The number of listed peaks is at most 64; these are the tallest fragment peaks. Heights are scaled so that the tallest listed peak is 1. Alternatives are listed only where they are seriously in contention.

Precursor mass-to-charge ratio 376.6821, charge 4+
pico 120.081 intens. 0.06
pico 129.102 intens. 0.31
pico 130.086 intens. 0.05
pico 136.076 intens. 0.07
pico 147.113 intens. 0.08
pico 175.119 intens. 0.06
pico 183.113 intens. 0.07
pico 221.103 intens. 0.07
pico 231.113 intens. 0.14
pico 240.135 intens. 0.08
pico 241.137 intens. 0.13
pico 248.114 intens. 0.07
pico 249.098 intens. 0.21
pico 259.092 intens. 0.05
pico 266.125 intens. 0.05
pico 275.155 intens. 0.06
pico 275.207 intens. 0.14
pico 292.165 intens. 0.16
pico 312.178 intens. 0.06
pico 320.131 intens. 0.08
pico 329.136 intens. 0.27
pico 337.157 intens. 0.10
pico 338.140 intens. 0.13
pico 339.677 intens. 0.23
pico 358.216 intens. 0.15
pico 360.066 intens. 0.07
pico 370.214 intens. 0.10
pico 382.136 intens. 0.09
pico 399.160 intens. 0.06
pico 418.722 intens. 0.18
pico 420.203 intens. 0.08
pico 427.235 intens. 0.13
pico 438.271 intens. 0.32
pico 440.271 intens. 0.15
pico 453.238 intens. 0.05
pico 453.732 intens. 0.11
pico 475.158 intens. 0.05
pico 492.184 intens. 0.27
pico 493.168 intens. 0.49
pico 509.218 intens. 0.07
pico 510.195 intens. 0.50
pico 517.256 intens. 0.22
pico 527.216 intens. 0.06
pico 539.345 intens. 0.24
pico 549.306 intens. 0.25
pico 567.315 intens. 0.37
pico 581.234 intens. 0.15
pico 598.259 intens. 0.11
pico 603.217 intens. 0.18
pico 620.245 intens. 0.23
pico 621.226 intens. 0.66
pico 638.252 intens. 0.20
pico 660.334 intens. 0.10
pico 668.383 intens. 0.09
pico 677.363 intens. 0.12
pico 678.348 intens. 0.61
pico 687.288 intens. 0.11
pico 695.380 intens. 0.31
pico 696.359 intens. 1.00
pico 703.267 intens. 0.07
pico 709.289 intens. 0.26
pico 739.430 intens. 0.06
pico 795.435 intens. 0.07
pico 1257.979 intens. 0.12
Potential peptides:
- AQHEDQVEQ[+0.9840]YKK [99%]
Molecular formula: C64H98N18O24
Mass error: -0.6 ppm
Share of listed intensity explained: 43%
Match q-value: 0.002
Protein match: Prelamin-A/C (LMNA, P02545)
Position in protein: 250-261
Precursor neutral mass: 1502.699 Da
Order not shown by the fragments: A1-H3, E4-D5
Peak labels:
ion	m/z
y1-H2O+	129.102
y1-NH3+	130.086
Y immonium	136.076
y1+	147.113
y2+	275.207
b3-NH3+	320.131
b3+	337.157
y5-H2O++	339.677
int. HED	382.136
y3+	438.271
y7-H2O++	453.238
y7-NH3++	453.732
int. QHED	510.195
y4-H2O+	549.306
y4+	567.315
b5+	581.234
y5-H2O+	678.348
y5+	696.359
b6+	709.289
y6+	795.435

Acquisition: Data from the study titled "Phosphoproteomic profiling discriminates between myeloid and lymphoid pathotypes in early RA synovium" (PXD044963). Sample: Homo sapiens. Proteins were digested with trypsin. Data were collected on Q Exactive.